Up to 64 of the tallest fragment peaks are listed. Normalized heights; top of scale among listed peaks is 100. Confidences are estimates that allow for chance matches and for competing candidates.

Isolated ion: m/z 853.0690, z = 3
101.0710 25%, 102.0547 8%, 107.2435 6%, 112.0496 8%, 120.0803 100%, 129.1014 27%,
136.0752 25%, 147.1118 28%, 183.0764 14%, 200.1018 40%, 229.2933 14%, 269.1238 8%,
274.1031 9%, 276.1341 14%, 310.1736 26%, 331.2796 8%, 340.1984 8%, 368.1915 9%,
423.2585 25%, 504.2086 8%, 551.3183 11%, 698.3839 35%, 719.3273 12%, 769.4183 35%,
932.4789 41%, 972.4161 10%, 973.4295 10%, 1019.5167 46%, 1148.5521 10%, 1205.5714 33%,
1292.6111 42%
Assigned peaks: immonium Q at 101.0710; immonium E at 102.0547; immonium F at 120.0803; y1-H2O at 129.1014; immonium Y at 136.0752; y1 at 147.1118; b2-NH3 at 183.0764; b2 at 200.1018; b3-H2O at 269.1238; SGE internal at 274.1031; FQ internal at 276.1341; y2 at 310.1736; b4-H2O at 368.1915; y3 at 423.2585; LM[Oxidation]DQ internal at 504.2086; y4 at 551.3183; y5 at 698.3839; y6 at 769.4183; y7 at 932.4789; b9-NH3 at 973.4295; y8 at 1019.5167; y9 at 1148.5521; y10 at 1205.5714; y11 at 1292.6111
Best candidate: AQSVLM[Oxidation]DQTFQSGESYAFQLYK
Assignment confidence: confident
PTMs: oxidation on M6
Monoisotopic mass: 2556.1843 Da
Cleavages seen: 12 of 21
Source protein: Maltose/maltodextrin transport system permease protein MalF (malF, Q9KL06)
Residues whose order the peaks leave open: A1-Q2, S3-Q11

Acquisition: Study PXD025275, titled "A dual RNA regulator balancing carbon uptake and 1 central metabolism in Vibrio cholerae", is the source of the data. Taxon: Vibrio cholerae O1 biovar El Tor str. N16961. Anti-FLAG co-immunoprecipitation from mid-log LB cultures; SP3 cleanup, reduction, alkylation, trypsin digestion; nanoLC on Acclaim PepMap C18 (50 cm) coupled to Q Exactive Plus; Proteome Discoverer SequestHT search. Recorded for this sample: material: cell lysate immunoprecipitate; genotype: wild type with SPA-tagged vcdP over-expression plasmid; treatment: anti-FLAG pull-down; medium: LB; time: mid-log phase. The sample was digested using trypsin. Acquisition details: instrument Q Exactive Plus, fragmentation HCD.